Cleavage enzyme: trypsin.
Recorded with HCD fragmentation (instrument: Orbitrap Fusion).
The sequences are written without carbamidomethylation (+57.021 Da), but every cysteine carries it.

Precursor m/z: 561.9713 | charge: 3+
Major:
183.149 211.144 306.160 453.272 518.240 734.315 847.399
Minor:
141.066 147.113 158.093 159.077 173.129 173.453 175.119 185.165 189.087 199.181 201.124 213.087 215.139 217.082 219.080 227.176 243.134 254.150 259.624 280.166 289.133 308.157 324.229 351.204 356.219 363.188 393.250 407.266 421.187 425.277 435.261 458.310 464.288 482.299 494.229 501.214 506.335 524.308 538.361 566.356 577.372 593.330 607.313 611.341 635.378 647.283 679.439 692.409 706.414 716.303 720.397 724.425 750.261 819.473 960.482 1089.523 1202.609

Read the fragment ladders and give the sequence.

The precursor sits at m/z 561.9713 with charge 3+, so the neutral mass is 1682.892 Da.

The y-ion series, read from the C-terminus, with a start of 19.018 (water plus a proton):
y1 175.119: +156.101 = R
y2 306.160: +131.041 = M
y3 421.187: +115.027 = D
y4 518.240: +97.053 = P
y5 647.283: +129.043 = E
y6 734.315: +87.032 = S
y7 847.399: +113.084 = L/I
y8 960.482: +113.083 = L/I
y9 1089.523: +129.041 = E
y10 1202.609: +113.086 = L/I
End of the y ladder to MH+: 481.29 = a gap that this step does not resolve

Start at 1.007 (a proton) and follow the b series from the N-terminus:
b2 159.077: +158.070 = a gap, perhaps A + S, or G + T
b? 482.299: +323.222 = a gap that this step does not resolve
b? 724.425: +242.126 = a gap, perhaps E + L/I, or K + N

Result: {158.070}{323.222}LELLSEPDMR, incomplete where a mass is shown. L = Leu or Ile.

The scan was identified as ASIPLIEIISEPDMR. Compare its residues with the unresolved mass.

- AS: calculated 158.069, observed 158.070
- IPL: calculated 323.221, observed 323.222
The whole peptide comes to 1682.891 Da, against 1682.892 measured.

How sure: high, 99%
Assigned peaks:
b2-H2O+ 141.066
y1-NH3+ 158.093
b2+ 159.077
internal-SI-CO 173.129
y1+ 175.119
internal-IP-CO 183.149
internal-SE-CO 189.087
internal-LI-CO 199.181
internal-SI 201.124
internal-IP 211.144
internal-PD 213.087
internal-IE-CO 215.139
internal-SE 217.082
internal-LI 227.176
internal-IE 243.134
b3-H2O+ 254.150
y4++ 259.624
y2-NH3+ 289.133
y2+ 306.160
internal-IPL 324.229
b4-H2O+ 351.204
internal-LIE 356.219
y3+ 421.187
internal-PLIE 453.272
b5-H2O+ 464.288
b5+ 482.299
y4-NH3+ 501.214
y4+ 518.240
internal-PLIEI 566.356
b6-H2O+ 577.372
y5+ 647.283
internal-PLIEII 679.439
b7-H2O+ 706.414
y6-H2O+ 716.303
b7+ 724.425
y6+ 734.315
y7+ 847.399
y8+ 960.482
y9+ 1089.523
y10+ 1202.609
Likely also present: ADTSMEDIVILMSEK/3 at m/z 561.27, with y1+ 147.113, y3+ 363.188, y4+ 494.229, y5+ 607.313, y6+ 720.397, b7+ 750.261